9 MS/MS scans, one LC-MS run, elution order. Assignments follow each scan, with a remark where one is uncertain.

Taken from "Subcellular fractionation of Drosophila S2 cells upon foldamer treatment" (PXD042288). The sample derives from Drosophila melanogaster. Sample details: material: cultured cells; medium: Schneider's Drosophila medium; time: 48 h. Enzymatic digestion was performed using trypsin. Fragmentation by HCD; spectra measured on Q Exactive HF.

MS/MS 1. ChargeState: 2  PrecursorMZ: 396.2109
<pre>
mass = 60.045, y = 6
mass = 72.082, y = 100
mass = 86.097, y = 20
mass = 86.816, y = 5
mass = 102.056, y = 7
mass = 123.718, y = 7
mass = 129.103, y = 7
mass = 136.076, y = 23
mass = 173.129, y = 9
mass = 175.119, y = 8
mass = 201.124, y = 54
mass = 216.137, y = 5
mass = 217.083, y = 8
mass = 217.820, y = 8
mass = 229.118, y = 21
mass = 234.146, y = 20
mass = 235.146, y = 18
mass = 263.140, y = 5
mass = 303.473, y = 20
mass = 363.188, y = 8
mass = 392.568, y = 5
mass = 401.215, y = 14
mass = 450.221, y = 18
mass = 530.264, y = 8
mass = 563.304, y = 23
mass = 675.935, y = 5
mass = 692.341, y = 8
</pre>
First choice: VELSESK
Chance of being right: 0.99
Assigned peaks: 234.15: y2, 363.19: y3, 450.22: y4, 563.30: y5, 692.34: y6, 229.12: b2, 129.10: y1-H2O, 216.14: y2-H2O, 201.12: a2, 217.08: int SE, 60.05: imm S, 72.08: imm V, 86.10: imm L/I, 102.06: imm E

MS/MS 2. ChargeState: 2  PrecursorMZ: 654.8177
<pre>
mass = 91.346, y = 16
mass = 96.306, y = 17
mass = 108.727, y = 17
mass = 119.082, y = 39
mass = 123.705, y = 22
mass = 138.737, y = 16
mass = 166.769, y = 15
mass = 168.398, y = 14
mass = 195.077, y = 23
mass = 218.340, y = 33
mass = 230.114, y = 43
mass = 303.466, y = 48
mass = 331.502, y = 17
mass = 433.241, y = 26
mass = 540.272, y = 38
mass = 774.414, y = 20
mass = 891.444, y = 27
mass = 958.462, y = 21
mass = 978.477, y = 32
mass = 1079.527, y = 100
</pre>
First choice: TQTSSEELSAQK
Chance of being right: 0.90
Assigned peaks: 433.24: y4, 891.44: y8, 978.48: y9, 1079.53: y10, 540.27: y10++, 230.11: b2

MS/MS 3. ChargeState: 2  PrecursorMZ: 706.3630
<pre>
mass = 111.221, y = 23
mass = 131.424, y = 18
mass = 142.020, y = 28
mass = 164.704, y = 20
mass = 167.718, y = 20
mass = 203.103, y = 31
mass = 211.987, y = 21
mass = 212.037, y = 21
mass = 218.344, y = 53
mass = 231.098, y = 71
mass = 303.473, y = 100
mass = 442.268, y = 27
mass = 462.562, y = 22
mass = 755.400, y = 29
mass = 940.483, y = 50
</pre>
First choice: TELQNAANQPTPK
Chance of being right: 0.90
Assigned peaks: 442.27: y4, 755.40: y7, 940.48: y9, 231.10: b2, 203.10: a2

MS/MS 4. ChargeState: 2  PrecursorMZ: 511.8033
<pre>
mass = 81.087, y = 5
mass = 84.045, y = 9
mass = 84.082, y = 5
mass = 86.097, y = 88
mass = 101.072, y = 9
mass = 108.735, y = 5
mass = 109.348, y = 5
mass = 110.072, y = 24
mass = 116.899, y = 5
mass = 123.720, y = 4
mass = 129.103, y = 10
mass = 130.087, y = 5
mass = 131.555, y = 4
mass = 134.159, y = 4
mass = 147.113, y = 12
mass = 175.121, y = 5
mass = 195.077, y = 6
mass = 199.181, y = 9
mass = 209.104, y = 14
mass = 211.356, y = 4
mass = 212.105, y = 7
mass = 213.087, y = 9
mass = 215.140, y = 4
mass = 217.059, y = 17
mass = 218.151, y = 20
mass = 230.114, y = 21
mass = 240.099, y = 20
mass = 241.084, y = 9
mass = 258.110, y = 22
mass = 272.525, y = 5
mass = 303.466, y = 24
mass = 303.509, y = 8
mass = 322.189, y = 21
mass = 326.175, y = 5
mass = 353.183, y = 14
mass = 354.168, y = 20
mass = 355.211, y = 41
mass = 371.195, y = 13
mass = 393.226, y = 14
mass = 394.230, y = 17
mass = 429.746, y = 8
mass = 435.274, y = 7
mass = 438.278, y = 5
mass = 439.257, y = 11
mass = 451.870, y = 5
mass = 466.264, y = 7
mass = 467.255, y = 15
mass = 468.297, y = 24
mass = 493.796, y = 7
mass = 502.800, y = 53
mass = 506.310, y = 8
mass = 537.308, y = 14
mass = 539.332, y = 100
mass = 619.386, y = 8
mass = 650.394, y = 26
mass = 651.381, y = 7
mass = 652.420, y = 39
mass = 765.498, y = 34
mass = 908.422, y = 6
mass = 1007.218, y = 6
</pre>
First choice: QELIALHAK
Chance of being right: 0.99
Assigned peaks: 147.11: y1, 218.15: y2, 355.21: y3, 468.30: y4, 539.33: y5, 652.42: y6, 765.50: y7, 258.11: b2, 371.20: b3, 129.10: y1-H2O, 130.09: y1-NH3, 439.26: y8-NH3++, 240.10: b2-H2O, 241.08: b2-NH3, 353.18: b3-H2O, 354.17: b3-NH3, 466.26: b4-H2O, 467.26: b4-NH3, 537.31: b5-H2O, 650.39: b6-H2O, 651.38: b6-NH3, 394.23: b7-H2O++, 429.75: b8-H2O++, 101.07: a1, 230.11: a2, 502.80: prec-H2O++, 209.10: int HA, 322.19: int ALH, 393.23: int ALHA, 435.27: int IALH, 84.05: imm E-H2O, 84.08: imm K-NH3, 86.10: imm L/I, 110.07: imm H

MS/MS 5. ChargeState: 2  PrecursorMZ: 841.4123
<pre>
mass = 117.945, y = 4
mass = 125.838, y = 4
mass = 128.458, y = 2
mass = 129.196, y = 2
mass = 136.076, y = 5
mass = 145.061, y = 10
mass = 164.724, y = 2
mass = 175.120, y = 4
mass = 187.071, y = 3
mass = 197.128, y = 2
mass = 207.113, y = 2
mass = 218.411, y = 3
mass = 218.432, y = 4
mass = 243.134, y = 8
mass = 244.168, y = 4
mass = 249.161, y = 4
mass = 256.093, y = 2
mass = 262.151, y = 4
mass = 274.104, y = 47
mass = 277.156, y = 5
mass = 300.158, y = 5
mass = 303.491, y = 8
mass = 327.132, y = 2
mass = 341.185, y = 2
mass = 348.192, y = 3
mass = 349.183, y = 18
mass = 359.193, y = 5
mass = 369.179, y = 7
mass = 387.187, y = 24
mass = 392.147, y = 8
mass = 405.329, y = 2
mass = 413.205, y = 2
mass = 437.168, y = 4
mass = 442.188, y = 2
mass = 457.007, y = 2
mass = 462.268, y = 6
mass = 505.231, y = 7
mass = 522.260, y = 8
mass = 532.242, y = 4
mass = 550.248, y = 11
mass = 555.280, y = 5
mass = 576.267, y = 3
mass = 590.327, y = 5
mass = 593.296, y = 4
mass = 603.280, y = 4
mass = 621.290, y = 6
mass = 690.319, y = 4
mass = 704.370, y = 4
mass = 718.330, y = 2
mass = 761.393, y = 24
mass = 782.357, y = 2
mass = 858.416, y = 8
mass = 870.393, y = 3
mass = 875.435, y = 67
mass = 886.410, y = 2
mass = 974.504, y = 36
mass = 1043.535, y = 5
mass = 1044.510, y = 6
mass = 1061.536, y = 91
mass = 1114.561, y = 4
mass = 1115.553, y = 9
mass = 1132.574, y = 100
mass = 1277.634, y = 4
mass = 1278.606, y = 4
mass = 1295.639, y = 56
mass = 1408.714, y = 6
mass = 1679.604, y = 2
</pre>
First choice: SGELYASVNGNQISSR
Chance of being right: 0.99
Assigned peaks: 175.12: y1, 262.15: y2, 349.18: y3, 462.27: y4, 590.33: y5, 704.37: y6, 761.39: y7, 875.44: y8, 974.50: y9, 1061.54: y10, 1132.57: y11, 1295.64: y12, 1408.71: y13, 145.06: b2, 274.10: b3, 387.19: b4, 550.25: b5, 621.29: b6, 858.42: y8-NH3, 1043.54: y10-H2O, 1044.51: y10-NH3, 1114.56: y11-H2O, 1115.55: y11-NH3, 1277.63: y12-H2O, 1278.61: y12-NH3, 256.09: b3-H2O, 369.18: b4-H2O, 532.24: b5-H2O, 603.28: b6-H2O, 359.19: a4, 522.26: a5, 593.30: a6, 187.07: int GE, 243.13: int EL, 249.16: int LY-CO, 277.16: int LY, 300.16: int GEL, 348.19: int LYA, 136.08: imm Y

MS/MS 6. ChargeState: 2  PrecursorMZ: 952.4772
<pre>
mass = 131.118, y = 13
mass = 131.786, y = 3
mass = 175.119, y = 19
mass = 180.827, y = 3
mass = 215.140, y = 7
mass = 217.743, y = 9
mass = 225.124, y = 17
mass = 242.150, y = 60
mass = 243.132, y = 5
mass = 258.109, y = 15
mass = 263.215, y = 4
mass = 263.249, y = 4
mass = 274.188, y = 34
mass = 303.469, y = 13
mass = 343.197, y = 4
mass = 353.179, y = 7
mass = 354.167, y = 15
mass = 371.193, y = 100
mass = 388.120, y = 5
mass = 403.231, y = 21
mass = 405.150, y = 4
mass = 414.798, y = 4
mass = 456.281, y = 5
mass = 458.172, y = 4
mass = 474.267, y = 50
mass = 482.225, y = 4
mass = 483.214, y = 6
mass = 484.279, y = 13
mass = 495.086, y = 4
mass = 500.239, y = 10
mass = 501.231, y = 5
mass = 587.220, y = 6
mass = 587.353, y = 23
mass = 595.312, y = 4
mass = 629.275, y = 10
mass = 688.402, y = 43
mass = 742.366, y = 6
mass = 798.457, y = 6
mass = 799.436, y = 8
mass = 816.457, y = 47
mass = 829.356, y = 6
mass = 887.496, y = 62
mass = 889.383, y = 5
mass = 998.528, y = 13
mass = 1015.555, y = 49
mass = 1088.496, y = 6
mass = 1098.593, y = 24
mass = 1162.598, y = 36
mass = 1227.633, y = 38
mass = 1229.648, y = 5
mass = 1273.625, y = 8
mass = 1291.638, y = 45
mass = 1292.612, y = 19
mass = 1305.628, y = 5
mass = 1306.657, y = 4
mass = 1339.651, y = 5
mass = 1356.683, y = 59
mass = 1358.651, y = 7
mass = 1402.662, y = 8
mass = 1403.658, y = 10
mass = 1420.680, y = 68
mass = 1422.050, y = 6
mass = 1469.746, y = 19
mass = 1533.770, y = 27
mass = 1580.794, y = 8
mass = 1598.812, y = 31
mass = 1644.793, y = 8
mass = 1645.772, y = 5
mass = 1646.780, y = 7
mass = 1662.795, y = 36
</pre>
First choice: IQEIEEM[+15.9949]QAQTIAEVR
Chance of being right: 0.99
Assigned peaks: 175.12: y1, 274.19: y2, 403.23: y3, 474.27: y4, 587.35: y5, 688.40: y6, 816.46: y7, 887.50: y8, 1015.56: y9, 1162.60: y10, 1291.64: y11, 1420.68: y12, 1533.77: y13, 1662.80: y14, 242.15: b2, 371.19: b3, 484.28: b4, 742.37: b6, 1088.50: b9, 798.46: y7-H2O, 799.44: y7-NH3, 998.53: y9-NH3, 1098.59: y10-CH4SO, 1227.63: y11-CH4SO, 1273.63: y11-H2O, 1356.68: y12-CH4SO, 1402.66: y12-H2O, 1403.66: y12-NH3, 1598.81: y14-CH4SO, 1644.79: y14-H2O, 1645.77: y14-NH3, 225.12: b2-NH3, 353.18: b3-H2O, 354.17: b3-NH3, 595.31: b5-H2O, 343.20: a3, 456.28: a4, 215.14: int TI, 243.13: int EI, 258.11: int QE, 500.24: int QEIE, 1646.78: y14-NH3 isotope

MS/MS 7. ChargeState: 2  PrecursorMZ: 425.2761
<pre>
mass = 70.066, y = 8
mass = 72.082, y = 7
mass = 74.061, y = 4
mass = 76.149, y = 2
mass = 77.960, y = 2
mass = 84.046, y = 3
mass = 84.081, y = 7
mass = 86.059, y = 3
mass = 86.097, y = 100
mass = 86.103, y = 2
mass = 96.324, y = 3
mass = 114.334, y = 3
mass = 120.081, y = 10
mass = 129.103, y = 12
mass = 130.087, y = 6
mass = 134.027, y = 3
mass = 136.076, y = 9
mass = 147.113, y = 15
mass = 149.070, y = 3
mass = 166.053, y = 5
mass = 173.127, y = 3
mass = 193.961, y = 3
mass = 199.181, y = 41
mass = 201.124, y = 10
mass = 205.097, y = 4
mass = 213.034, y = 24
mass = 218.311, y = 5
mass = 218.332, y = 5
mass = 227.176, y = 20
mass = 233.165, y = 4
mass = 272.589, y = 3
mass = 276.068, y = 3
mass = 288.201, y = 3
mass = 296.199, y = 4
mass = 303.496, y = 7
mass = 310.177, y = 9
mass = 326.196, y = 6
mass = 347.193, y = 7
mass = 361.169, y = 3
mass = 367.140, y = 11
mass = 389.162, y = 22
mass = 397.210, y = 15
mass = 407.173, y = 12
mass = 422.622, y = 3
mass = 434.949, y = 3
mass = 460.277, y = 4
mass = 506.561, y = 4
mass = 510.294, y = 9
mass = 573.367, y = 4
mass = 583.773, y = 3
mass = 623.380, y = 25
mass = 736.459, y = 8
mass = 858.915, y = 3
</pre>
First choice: LLLLSYK
Chance of being right: 0.99
Assigned peaks: 147.11: y1, 310.18: y2, 397.21: y3, 510.29: y4, 623.38: y5, 736.46: y6, 227.18: b2, 129.10: y1-H2O, 130.09: y1-NH3, 199.18: a2, 173.13: int LS-CO, 201.12: int LS, 84.08: imm K-NH3, 86.10: imm L/I, 136.08: imm Y

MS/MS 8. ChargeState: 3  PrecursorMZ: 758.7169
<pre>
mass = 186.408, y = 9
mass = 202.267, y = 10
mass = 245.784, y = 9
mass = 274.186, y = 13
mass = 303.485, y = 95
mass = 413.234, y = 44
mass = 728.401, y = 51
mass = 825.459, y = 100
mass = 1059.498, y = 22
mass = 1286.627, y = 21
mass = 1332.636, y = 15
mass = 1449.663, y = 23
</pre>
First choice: VPHVQGYYDLNYPPASLGAGR
Chance of being right: 0.60
Runners-up: other, probability 0.40
Assigned peaks: 728.40: y8, 825.46: y9, 413.23: y9++, 1059.50: b9, 1286.63: b11, 1449.66: b12

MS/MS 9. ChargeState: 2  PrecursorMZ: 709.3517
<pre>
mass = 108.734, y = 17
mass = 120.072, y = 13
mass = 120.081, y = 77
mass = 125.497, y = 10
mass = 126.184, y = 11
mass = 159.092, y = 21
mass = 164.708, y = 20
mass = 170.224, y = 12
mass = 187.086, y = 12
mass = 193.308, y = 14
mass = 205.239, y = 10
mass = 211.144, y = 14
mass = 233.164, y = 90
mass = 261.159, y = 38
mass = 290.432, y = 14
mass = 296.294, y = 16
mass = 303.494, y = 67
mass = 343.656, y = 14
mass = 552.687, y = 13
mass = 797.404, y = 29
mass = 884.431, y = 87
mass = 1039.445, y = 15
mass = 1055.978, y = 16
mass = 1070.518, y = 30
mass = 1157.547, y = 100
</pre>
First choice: LFSWSADSTYIK
Chance of being right: 0.90
Assigned peaks: 797.40: y7, 884.43: y8, 1070.52: y9, 1157.55: y10, 261.16: b2, 233.16: a2, 120.08: imm F, 159.09: imm W